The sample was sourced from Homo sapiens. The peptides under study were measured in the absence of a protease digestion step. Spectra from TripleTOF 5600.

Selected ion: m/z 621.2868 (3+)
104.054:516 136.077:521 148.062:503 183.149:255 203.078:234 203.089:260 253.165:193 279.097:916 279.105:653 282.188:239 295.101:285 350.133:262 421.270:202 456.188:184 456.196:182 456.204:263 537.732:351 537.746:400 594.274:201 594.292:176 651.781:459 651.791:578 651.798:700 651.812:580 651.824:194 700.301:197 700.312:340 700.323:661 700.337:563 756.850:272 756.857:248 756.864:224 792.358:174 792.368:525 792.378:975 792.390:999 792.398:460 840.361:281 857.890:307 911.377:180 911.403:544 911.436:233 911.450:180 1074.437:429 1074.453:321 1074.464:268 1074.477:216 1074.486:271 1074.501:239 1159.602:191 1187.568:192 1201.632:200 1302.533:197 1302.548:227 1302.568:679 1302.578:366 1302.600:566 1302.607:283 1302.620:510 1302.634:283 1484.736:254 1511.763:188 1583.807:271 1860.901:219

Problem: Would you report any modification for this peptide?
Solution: No modification to report.

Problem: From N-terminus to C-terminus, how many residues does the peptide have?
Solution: 17 amino acid residues.

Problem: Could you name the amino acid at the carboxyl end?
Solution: Glutamate, i.e. E.

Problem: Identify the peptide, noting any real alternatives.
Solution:
  GSRHGSEEAYIDPIAME | high

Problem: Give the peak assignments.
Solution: 148.062 (y1) | 279.097 (y2) | 350.133 (y3) | 840.361 (b8) | 911.403 (b9) | 456.204 (b9^2+) | 1074.464 (b10) | 537.732 (b10^2+) | 594.274 (b11^2+) | 1302.568 (b12) | 651.791 (b12^2+) | 700.312 (b13^2+) | 756.857 (b14^2+) | 792.378 (b15^2+) | 857.890 (b16^2+) | 104.054 (imm M) | 136.077 (imm Y)

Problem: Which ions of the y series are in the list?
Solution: y1, y2 and y3.

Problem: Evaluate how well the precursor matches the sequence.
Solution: Taking 621.2844 as the calculated m/z, the error equals +3.9 ppm.

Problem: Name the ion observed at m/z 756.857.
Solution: m/z 756.857 is identified as b14^2+, representing the first 14 residues (GSRHGSEEAYIDPI), charge 2+.